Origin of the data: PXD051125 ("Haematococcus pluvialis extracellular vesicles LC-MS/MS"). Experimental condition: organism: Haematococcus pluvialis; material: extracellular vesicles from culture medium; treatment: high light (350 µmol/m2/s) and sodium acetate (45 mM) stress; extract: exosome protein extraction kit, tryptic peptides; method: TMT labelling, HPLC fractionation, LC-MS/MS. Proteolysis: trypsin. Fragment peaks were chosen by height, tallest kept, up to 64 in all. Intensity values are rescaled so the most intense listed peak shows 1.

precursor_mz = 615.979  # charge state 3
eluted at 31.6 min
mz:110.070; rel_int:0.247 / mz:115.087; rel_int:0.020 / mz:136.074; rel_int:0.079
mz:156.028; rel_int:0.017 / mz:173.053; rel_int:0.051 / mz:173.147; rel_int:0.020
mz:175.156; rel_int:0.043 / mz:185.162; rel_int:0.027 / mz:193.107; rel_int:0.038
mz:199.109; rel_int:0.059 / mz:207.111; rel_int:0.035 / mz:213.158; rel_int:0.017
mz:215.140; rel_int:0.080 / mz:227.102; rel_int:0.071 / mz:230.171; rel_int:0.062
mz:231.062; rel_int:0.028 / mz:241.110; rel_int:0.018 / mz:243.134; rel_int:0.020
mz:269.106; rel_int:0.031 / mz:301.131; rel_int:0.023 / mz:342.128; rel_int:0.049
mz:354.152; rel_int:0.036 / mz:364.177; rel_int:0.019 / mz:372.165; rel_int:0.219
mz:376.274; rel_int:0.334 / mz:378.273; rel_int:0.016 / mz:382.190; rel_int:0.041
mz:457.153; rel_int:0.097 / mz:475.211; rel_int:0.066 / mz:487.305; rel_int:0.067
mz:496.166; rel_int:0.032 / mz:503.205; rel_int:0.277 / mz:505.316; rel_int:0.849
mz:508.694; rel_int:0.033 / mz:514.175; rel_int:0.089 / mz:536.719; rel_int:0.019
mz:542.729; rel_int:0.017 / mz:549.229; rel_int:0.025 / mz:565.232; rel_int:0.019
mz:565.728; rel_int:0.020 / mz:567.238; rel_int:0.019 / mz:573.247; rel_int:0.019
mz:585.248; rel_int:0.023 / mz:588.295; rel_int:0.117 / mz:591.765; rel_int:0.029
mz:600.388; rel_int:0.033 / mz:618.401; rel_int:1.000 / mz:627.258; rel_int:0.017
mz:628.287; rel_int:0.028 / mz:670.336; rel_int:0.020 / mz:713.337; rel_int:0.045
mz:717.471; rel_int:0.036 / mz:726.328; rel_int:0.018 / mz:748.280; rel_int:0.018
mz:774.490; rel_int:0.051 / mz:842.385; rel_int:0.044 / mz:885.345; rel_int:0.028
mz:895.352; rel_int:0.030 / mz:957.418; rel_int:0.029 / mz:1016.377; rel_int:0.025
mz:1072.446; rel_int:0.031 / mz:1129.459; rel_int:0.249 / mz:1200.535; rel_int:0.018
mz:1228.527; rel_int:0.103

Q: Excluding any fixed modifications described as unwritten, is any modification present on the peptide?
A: Yes, this peptide has a TMT 6/10/11-plex tag on K14.

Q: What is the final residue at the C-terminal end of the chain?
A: Lysine, i.e. K.

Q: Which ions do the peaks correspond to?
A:
110.070: immonium H
136.074: immonium Y
185.162: VL-28 internal
199.109: PE-28 internal
207.111: a2
213.158: VL internal
215.140: LE-28 internal
227.102: PE internal
230.171: whole tag
231.062: DD internal
241.110: HM-28 internal
243.134: LE internal
269.106: HM internal
301.131: YH internal
342.128: PED internal
354.152: b3-18
372.165: b3
376.274: y1
382.190: HML internal
457.153: PEDD internal
475.211: a4
487.305: y2-18
503.205: b4
505.316: y2
514.175: PEDDG internal
536.719: b9^2
565.232: b10^2
600.388: y3-18
618.401: y3
713.337: b6
717.471: y4
774.490: y5
842.385: b7
957.418: b8
1072.446: b9
1129.459: b10
1200.535: a11
1228.527: b11

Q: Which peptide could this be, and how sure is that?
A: AYHMLPEDDGVLEK[+229.1629]
ID confidence: near certain